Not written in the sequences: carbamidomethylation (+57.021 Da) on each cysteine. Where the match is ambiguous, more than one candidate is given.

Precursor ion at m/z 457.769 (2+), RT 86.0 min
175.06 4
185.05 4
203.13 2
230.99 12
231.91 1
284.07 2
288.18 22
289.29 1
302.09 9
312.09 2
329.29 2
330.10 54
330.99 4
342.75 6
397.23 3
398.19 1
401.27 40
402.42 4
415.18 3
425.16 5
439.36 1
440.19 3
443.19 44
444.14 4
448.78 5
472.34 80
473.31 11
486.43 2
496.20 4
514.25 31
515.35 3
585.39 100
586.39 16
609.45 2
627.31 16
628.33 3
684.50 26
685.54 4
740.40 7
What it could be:
  DDVLAILR - 99%
Monoisotopic mass: 913.5233 Da; Explained intensity: 96%; Backbone bonds with an ion: 6 of 7; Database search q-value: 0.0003; Protein: long-chain-alcohol dehydrogenase (HNR31_002379, A0A7W0C0N7); Position in protein: 377-384; Order not shown by the fragments: none
Assignments:
  175.06 y1+
  203.13 a2+
  230.99 b2+
  288.18 y2+
  302.09 a3+
  312.09 b3-H2O+
  330.10 b3+
  342.75 y6++
  401.27 y3+
  402.42 y3+ isotope
  415.18 a4+
  425.16 b4-H2O+
  443.19 b4+
  444.14 b4+ isotope
  448.78 precursor-H2O++
  472.34 y4+
  473.31 y4+ isotope
  496.20 b5-H2O+
  514.25 b5+
  515.35 b5+ isotope
  585.39 y5+
  586.39 y5+ isotope
  609.45 b6-H2O+
  627.31 b6+
  628.33 b6+ isotope
  684.50 y6+
  685.54 y6+ isotope
  740.40 b7+

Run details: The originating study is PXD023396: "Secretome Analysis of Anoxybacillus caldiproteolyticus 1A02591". Species sampled: Thermaerobacillus caldiproteolyticus. Experimental condition: strain: 1A02591; material: culture supernatant (secretome); medium: casein medium (0.3% casein, 0.2% yeast extract, artificial seawater, pH 7.5); time: 12 h growth at 55°C; extract: TCA/acetone precipitated proteins, trypsin digest; genome: JAEILW000000000. The digesting enzyme was trypsin. MS instrument: LTQ Orbitrap Elite | fragmentation: CID. MS2 resolution: low (0.5 m/z tolerance).